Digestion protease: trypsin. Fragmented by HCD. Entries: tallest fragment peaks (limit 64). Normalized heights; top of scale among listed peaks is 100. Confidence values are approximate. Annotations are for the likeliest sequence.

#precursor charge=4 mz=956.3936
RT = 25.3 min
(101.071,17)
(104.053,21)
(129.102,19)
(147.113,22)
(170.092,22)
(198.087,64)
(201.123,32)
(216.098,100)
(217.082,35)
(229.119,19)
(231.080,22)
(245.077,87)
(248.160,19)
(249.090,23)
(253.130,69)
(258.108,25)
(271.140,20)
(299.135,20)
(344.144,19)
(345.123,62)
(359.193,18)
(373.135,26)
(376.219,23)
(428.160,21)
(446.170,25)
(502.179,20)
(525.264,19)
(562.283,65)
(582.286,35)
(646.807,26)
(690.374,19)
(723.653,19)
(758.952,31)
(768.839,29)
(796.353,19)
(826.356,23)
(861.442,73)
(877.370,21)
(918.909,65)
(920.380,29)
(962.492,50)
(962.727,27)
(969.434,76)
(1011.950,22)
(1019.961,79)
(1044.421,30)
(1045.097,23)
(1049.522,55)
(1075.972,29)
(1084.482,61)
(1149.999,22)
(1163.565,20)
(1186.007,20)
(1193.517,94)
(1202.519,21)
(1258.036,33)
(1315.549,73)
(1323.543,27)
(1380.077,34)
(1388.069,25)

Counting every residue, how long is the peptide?
It contains 35 residues.

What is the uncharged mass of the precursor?
Mass (neutral) 3821.545 Da, computed as (m/z − 1.00728) × 4.

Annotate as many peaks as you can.
y1 +K at 147.113, y2 +T at 248.160, y3 +Q at 376.219, y4^2 +E at 253.130, y5 +G at 562.283, y6 +K at 690.374, y8 +GN at 861.442, y9 +T at 962.492, y10 +S at 1049.522, y10^2 at 525.264, y11 +N at 1163.565, y11^2 at 582.286, y12^2 +E at 646.807, y14^2 +ED at 768.839, y15^2 +D at 826.356, y17^2 +GK at 918.909, y18^2 +T at 969.434, y19^2 +T at 1019.961, y20^2 +E at 1084.482, y21^2 +M at 1149.999, y22^2 +S at 1193.517, y23^2 +E at 1258.036, y24^2 +D at 1315.549, y24^3 at 877.370, y25^2 +E at 1380.077, y25^3 at 920.380, y28^3 +DEQ at 1044.421, b3 +GGT at 216.098, y1-H2O at 129.102, y3-NH3 at 359.193, y20-NH3^2 at 1075.972, b3-H2O at 198.087, b4-CH4SO at 299.135, b4-H2O at 345.123, b5-H2O at 446.170, internal DL-CO at 201.123, internal TD at 217.082, internal DL at 229.119, internal TM(ox)-H2O at 231.080, internal DE at 245.077, internal TM(ox) at 249.090, internal EQ at 258.108, internal DLD at 344.144, internal DEQ at 373.135, internal DEQE at 502.179, imm(Q) at 101.071, imm(M) at 104.053

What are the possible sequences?
GGTM(ox)TDLDEQEDESMETTGKDEDENSTGNKGEQTK
Estimated confidence: 0.99
Alternative assignments: none in contention